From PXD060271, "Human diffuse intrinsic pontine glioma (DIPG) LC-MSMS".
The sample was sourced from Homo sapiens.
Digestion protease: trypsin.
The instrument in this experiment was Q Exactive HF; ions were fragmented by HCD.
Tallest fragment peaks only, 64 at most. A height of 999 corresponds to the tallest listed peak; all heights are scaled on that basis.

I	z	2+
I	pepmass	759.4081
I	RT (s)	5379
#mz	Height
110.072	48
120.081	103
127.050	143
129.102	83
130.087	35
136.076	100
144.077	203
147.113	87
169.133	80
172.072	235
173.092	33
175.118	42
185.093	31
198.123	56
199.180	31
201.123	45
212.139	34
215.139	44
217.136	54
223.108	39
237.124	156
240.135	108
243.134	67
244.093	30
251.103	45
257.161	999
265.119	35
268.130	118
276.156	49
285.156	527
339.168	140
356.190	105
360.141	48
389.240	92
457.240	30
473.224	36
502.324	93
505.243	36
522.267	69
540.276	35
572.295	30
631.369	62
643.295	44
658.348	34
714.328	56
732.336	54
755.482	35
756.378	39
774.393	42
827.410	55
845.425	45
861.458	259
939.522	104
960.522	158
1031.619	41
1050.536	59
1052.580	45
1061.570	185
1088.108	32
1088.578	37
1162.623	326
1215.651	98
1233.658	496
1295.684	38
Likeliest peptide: (+57.02)-NLATTVTEEILEK (0.70); or something else (0.30)
Assignments: 129.102 -> y_1-H2O, 130.087 -> y_1-NH3, 144.077 -> a_1, 147.113 -> y_1, 172.072 -> b_1, 173.092 -> int(AT), 201.123 -> int(TV), 215.139 -> int(EI-CO), 243.134 -> int(EI), 257.161 -> a_2, 268.130 -> b_2-NH3, 276.156 -> y_2, 285.156 -> b_2, 339.168 -> b_3-NH3, 356.190 -> b_3, 360.141 -> int(TEE), 389.240 -> y_3, 457.240 -> b_4, 473.224 -> int(TEEI), 502.324 -> y_4, 540.276 -> b_5-H2O, 631.369 -> y_5, 861.458 -> y_7, 960.522 -> y_8, 1061.570 -> y_9, 1162.623 -> y_10, 1215.651 -> y_11-H2O, 1233.658 -> y_11